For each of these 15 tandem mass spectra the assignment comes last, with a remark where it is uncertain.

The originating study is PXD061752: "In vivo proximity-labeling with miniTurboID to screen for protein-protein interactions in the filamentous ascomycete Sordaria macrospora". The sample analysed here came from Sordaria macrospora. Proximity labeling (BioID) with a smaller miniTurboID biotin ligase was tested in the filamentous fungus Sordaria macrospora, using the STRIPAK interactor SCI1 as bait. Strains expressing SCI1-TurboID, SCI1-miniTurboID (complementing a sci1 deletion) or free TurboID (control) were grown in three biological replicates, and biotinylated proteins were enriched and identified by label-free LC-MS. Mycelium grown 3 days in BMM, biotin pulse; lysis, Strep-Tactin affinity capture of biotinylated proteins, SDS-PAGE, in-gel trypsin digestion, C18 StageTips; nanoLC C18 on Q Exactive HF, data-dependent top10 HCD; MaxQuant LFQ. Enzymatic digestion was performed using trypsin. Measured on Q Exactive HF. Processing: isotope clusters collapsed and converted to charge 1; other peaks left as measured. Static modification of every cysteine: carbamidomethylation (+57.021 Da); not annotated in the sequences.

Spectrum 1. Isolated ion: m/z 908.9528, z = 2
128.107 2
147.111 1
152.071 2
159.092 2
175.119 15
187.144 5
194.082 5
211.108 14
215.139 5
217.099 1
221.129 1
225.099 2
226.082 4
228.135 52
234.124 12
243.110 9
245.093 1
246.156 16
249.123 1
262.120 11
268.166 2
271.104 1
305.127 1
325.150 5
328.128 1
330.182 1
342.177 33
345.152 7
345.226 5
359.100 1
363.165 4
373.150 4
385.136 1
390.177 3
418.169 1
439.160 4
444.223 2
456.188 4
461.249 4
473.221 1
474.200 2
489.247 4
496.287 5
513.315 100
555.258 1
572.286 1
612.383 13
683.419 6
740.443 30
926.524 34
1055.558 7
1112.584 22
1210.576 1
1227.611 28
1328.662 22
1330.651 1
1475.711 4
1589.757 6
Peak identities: y1 = 175.12 | y2 = 246.16 | y3 = 345.23 | y5 = 513.32 | y6 = 612.38 | y7 = 683.42 | y8 = 740.44 | y9 = 926.52 | y10 = 1055.56 | y11 = 1112.58 | y12 = 1227.61 | y13 = 1328.66 | y15 = 1589.76 | b2 = 228.14 | b3 = 342.18 | b4 = 489.25 | y5-NH3 = 496.29 | y12-NH3 = 1210.58 | b2-NH3 = 211.11 | b3-NH3 = 325.15 | b5-H2O = 572.29 | a4 = 461.25 | internal FT-CO = 221.13 | internal NF-CO = 234.12 | internal QN = 243.11 | internal FT = 249.12 | internal NF = 262.12 | internal AVP = 268.17 | internal NFT = 363.17 | internal GEW = 373.15 | internal QNF = 390.18 | immonium W = 159.09
Peptide: VQNFTN(deam)GEWGAVPAVAR
Confidence: 0.99
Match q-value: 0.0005; Residues the ladder does not order: V1-Q2, P13-A14

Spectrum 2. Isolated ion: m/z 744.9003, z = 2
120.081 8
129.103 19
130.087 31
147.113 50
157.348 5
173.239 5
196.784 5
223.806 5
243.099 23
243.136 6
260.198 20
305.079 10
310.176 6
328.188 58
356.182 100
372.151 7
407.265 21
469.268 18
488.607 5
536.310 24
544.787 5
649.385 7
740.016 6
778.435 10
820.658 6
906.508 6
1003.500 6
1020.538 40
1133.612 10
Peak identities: y1 = 147.11 | y2 = 260.20 | y3 = 407.27 | y4 = 536.31 | y5 = 649.39 | y6 = 778.44 | y7 = 906.51 | y8 = 1020.54 | y9 = 1133.61 | b2 = 243.10 | b3 = 356.18 | b4 = 469.27 | y1-H2O = 129.10 | y1-NH3 = 130.09 | y8-NH3 = 1003.50 | a3 = 328.19 | internal EI = 243.14 | internal NQE = 372.15 | immonium F = 120.08
Peptide: (fo)-VDLLNQEIEFLK
Confidence: 0.90
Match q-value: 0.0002; Residues the ladder does not order: V1-D2

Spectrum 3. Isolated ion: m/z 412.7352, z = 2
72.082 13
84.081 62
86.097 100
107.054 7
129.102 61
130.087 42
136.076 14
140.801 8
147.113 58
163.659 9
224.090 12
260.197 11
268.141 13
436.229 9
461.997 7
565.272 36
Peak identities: y1 = 147.11 | y2 = 260.20 | b2 = 268.14 | b4 = 436.23 | b5 = 565.27 | y1-H2O = 129.10 | y1-NH3 = 130.09 | immonium K-NH3 = 84.08 | immonium L/I = 86.10
Peptide: Q(-nh3)RPAEIK
Confidence: 0.70

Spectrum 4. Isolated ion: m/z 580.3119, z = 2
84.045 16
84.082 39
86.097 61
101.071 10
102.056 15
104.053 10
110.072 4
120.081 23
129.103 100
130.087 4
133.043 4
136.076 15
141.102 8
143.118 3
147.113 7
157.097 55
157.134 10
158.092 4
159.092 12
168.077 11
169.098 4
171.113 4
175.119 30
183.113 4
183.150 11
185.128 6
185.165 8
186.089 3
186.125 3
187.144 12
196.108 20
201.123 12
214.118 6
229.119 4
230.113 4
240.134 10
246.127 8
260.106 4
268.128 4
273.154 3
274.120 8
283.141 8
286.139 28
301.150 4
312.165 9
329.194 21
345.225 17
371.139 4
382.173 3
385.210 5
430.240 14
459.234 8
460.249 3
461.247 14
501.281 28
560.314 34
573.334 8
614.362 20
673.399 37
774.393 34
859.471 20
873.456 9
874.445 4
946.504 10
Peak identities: y1 = 175.12 | y4 = 461.25 | y5 = 560.31 | y6 = 673.40 | y7 = 859.47 | y7++ = 430.24 | y8 = 946.50 | b1 = 157.10 | b2 = 214.12 | b3 = 301.15 | y1-NH3 = 158.09 | y3-H2O = 329.19 | b2-H2O = 196.11 | b3-H2O = 283.14 | a1 = 129.10 | a2 = 186.13 | a3 = 273.15 | internal SW = 274.12 | immonium K-NH3 = 84.08 | immonium L/I = 86.10 | immonium W = 159.09
Peptide: (fo)-KGSWLVNTAR
Confidence: 0.70
Alternatives: K(fo)GSWLVNTAR, probability 0.05

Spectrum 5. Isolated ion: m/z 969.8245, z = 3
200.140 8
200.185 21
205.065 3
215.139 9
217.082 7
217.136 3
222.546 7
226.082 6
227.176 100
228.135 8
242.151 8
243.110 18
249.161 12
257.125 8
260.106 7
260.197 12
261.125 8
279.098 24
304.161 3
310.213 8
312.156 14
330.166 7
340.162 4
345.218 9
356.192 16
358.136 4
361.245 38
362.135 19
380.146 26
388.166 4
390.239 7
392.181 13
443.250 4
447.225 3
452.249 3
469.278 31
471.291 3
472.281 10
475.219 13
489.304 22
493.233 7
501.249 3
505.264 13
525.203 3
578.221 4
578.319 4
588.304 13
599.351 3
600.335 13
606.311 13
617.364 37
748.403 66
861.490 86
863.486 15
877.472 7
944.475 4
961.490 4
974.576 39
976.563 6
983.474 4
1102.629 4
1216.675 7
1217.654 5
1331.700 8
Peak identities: no assignments
Peptide: no confident match

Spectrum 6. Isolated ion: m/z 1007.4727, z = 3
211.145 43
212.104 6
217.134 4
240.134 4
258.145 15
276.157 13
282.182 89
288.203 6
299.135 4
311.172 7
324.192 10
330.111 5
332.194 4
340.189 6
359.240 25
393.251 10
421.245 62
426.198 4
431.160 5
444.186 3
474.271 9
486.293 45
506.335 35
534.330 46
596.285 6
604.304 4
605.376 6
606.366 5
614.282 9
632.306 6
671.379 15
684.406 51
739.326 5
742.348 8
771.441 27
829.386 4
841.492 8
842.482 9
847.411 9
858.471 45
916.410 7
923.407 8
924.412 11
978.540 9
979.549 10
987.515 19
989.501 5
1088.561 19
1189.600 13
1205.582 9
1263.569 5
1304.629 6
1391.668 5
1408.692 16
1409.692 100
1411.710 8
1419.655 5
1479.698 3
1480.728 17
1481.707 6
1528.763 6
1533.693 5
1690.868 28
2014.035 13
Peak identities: y4 = 332.19 | y10 = 847.41 | y12 = 989.50 | y14 = 1189.60 | y15 = 1304.63 | y18 = 1533.69 | y3-NH3 = 258.15 | y20-H2O++ = 829.39 | b3-H2O = 330.11
Peptide: DTMAPIGEAGAAADAAASAADEAAAASQGTAGAGK isolated at M+3
Confidence: 0.40
Alternatives: KGTGGNGSGGNGDGNEMLVLSEEELEEGRK, probability 0.10

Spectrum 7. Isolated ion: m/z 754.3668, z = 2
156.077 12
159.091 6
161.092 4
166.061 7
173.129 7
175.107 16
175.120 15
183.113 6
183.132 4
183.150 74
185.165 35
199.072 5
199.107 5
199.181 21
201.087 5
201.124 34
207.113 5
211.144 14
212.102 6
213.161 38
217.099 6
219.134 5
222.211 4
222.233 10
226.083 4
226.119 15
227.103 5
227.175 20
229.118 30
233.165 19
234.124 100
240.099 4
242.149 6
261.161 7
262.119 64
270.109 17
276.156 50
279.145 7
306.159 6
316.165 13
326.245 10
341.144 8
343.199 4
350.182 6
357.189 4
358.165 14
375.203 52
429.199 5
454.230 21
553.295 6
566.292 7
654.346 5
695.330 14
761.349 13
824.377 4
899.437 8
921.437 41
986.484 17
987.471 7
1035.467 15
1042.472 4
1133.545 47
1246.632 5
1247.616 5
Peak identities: y4 = 454.23 | y5 = 553.30 | y6 = 654.35 | y9 = 899.44 | y10 = 986.48 | y11 = 1133.55 | y12 = 1246.63 | b2 = 262.12 | b3 = 375.20 | b3-H2O = 357.19 | a2 = 234.12
Peptide: NFIFSSSATVYGSK
Confidence: 0.90
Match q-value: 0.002; Residues the ladder does not order: N1-F2, S6-A8, Y11-K14

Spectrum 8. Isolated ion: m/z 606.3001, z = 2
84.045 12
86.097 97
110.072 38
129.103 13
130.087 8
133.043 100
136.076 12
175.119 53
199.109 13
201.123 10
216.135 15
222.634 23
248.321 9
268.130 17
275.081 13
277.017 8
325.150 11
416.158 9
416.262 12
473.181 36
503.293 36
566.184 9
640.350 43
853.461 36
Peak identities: y1 = 175.12 | y4 = 416.26 | y5 = 503.29 | y6 = 640.35 | y9 = 853.46 | b2 = 199.11 | b4 = 416.16 | b5 = 473.18 | internal CGG = 275.08 | immonium L/I = 86.10 | immonium H = 110.07 | immonium C(cam) = 133.04
Peptide: (fo)-GLCGGVHSGLAR
Confidence: 0.90
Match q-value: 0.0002; Residues the ladder does not order: G1-L2, G9-A11

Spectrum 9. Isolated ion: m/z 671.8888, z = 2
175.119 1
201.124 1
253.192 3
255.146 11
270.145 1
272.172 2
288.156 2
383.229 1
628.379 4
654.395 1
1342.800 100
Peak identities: no assignments
Peptide: unidentified

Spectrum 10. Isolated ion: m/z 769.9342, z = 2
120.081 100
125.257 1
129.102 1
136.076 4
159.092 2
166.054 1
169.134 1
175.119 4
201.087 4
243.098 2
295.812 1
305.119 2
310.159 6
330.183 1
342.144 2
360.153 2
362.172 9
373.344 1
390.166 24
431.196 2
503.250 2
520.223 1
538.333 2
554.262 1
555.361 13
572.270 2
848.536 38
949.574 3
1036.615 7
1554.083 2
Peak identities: y1 = 175.12 | y5 = 555.36 | y8 = 848.54 | y10 = 1036.62 | b2 = 243.10 | b3 = 390.17 | b4 = 503.25 | y5-NH3 = 538.33 | b5-H2O = 572.27 | a3 = 362.17 | immonium F = 120.08
Peptide: (fo)-VDFLSTPPVPGLLR
Confidence: 0.85
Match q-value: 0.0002; Residues the ladder does not order: V1-D2, S5-T6, P7-V9, P10-L13

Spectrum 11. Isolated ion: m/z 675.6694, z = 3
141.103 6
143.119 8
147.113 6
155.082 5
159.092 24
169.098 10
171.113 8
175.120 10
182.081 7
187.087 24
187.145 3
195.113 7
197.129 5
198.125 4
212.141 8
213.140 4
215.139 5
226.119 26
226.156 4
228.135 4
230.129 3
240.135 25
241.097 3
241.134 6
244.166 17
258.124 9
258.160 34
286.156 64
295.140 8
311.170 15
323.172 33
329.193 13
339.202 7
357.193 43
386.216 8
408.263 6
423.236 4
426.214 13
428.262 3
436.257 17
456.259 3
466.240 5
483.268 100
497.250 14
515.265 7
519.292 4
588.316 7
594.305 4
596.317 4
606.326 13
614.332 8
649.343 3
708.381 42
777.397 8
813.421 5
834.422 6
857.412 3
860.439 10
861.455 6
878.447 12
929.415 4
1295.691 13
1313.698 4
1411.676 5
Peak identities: y1 = 175.12 | y3 = 329.19 | y4 = 386.22 | y5 = 483.27 | y7 = 708.38 | y13 = 1411.68 | b2 = 286.16 | b3 = 357.19 | b4 = 456.26 | b6 = 614.33 | y5-NH3 = 466.24 | y6-NH3 = 594.31 | y8-H3PO4 = 777.40 | y9-H3PO4 = 878.45 | y13-H3PO4 = 1313.70 | b6-H2O = 596.32 | a2 = 258.16 | internal AP-CO = 141.10 | internal AV-CO = 143.12 | internal PG = 155.08 | internal AP = 169.10 | internal AV = 171.11 | internal LT-CO = 187.15 | internal PP = 195.11 | internal LT-H2O = 197.13 | internal PQ-CO = 198.13 | internal LT = 215.14 | internal PQ = 226.12 | internal WA-CO = 230.13 | internal WA = 258.12 | internal PPQ = 323.17 | internal PQL = 339.20 | internal PPQL = 436.26 | immonium W = 159.09
Peptide: VWAVSAPPQLTS(ph)PQPGPGR
Confidence: 0.90
Alternatives: VWAVSAPPQLT(ph)SPQPGPGR, probability 0.05
Residues the ladder does not order: V1-W2, S5-A6, P7-S12, P13-Q14, P17-G18

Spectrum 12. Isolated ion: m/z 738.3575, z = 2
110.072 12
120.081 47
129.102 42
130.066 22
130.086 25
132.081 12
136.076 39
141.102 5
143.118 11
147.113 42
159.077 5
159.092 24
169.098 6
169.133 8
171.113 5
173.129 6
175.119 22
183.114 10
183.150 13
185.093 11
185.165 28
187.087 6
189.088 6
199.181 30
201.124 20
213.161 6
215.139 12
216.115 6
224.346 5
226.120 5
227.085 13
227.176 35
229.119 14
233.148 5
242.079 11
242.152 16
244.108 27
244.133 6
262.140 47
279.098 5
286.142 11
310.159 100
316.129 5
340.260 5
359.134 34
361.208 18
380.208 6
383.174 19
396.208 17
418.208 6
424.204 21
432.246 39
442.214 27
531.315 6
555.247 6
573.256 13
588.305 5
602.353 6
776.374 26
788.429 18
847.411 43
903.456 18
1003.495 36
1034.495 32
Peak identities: y1 = 147.11 | y2 = 262.14 | y3 = 361.21 | y4 = 432.25 | y5 = 531.32 | y6 = 602.35 | y7 = 788.43 | y8 = 903.46 | y9 = 1034.50 | b2 = 442.21 | b3 = 573.26 | y1-H2O = 129.10 | y1-NH3 = 130.09 | y2-H2O = 244.13 | b2-H2O = 424.20 | b3-H2O = 555.25 | internal AVA = 242.15 | internal AVD = 286.14 | immonium W = 159.09
Peptide: SK(bio)MDWAVAVDK
Confidence: 0.90
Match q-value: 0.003; Residues the ladder does not order: S1-K2

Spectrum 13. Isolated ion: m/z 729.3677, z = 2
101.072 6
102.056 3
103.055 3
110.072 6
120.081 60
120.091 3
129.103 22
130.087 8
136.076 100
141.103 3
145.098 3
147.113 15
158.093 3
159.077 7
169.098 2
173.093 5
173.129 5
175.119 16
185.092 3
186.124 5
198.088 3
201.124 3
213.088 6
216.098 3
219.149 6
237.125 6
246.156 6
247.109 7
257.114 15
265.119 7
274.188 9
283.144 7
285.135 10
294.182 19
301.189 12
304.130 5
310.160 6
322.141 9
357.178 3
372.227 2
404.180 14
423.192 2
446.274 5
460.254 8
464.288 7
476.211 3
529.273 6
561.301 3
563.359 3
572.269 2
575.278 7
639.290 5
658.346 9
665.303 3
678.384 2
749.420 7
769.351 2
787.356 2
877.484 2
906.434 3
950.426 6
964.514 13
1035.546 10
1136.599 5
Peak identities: y1 = 147.11 | y2 = 294.18 | y4 = 464.29 | y5 = 563.36 | y6 = 678.38 | y7 = 749.42 | y8 = 877.48 | y9 = 964.51 | y10 = 1035.55 | y11 = 1136.60 | b2 = 159.08 | b3 = 322.14 | b4 = 423.19 | y1-H2O = 129.10 | y1-NH3 = 130.09 | b3-H2O = 304.13 | b5-H2O = 476.21 | internal TA-CO = 145.10 | internal TA = 173.09 | internal SQ-H2O = 198.09 | internal SQ = 216.10 | internal YT-CO = 237.13 | internal YT-H2O = 247.11 | internal YT = 265.12 | internal ADVA = 357.18 | immonium Q = 101.07 | immonium F = 120.08 | immonium Y = 136.08
Peptide: TGYTASQADVAVFK
Confidence: 0.99
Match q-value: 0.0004; Residues the ladder does not order: T1-G2, A11-V12

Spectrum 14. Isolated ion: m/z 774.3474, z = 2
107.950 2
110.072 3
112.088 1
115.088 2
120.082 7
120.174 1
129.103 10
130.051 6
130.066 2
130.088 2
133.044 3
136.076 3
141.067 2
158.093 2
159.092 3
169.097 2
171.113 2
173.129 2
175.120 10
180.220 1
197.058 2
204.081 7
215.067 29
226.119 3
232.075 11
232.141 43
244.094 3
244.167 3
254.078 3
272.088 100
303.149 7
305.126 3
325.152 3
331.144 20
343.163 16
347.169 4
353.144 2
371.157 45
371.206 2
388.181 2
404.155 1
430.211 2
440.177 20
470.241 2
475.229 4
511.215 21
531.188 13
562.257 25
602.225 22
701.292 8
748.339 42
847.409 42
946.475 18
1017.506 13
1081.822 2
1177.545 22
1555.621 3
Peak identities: y1 = 175.12 | y2 = 232.14 | y3 = 347.17 | y4 = 475.23 | y5 = 562.26 | y6 = 748.34 | y7 = 847.41 | y8 = 946.48 | y9 = 1017.51 | y10 = 1177.55 | b2 = 215.07 | b3 = 272.09 | b4 = 371.16 | b5 = 531.19 | b6 = 602.23 | b7 = 701.29 | y1-NH3 = 158.09 | b2-H2O = 197.06 | b3-H2O = 254.08 | b4-H2O = 353.14 | a3 = 244.09 | a4 = 343.16 | internal AV = 171.11 | internal CA-CO = 204.08 | internal CA = 232.08 | internal VCA = 331.14 | internal VCAV = 430.21 | immonium R-NH3 = 112.09 | immonium C(cam) = 133.04 | immonium W = 159.09
Peptide: (fo)-GEGVCAVVWSQDGR
Confidence: 0.90
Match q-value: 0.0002; Residues the ladder does not order: G1-E2

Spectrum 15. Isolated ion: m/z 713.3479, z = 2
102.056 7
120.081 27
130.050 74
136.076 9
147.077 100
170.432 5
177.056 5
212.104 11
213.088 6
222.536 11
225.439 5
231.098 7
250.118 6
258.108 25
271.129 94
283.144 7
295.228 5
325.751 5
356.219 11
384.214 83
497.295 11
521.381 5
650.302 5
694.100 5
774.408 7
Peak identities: y1 = 147.08 | b2 = 271.13 | b3 = 384.21 | b4 = 497.30 | b6 = 774.41 | y2-H2O = 258.11 | a1 = 130.05 | a3 = 356.22 | internal TE-H2O = 213.09 | internal TE = 231.10 | immonium E = 102.06 | immonium F = 120.08 | immonium Y = 136.08
Peptide: (fo)-EILLNYFQTEQ
Confidence: 0.90
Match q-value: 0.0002; Residues the ladder does not order: E1-I2, N5-Y6, F7-E10